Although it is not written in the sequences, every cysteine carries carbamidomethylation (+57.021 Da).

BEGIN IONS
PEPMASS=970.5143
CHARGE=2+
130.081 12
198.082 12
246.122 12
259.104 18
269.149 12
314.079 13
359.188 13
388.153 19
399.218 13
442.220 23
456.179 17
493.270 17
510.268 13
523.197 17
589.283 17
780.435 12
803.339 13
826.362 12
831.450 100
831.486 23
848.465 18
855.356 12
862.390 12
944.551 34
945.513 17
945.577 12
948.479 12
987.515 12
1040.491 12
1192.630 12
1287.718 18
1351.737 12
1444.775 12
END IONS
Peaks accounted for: y7 at 831.450, y8 +L at 944.551, b13 at 1351.737
Top candidate: EGSVAVQIPDLLEDKAQK, low
Precursor neutral mass: 1939.014 Da

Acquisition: Taxonomy: Homo sapiens. Deep one-shot shotgun proteome profiling of a human induced pluripotent stem cell line using a two-meter monolithic silica C18 capillary column without prefractionation. Measurements were done in triplicate to build a customized protein database; there are no experimental groups. Sample details: strain: induced pluripotent stem cell line 606A1, passage 46; material: cell lysate. Peptides were produced with trypsin as the protease. MS/MS acquired on TripleTOF 5600.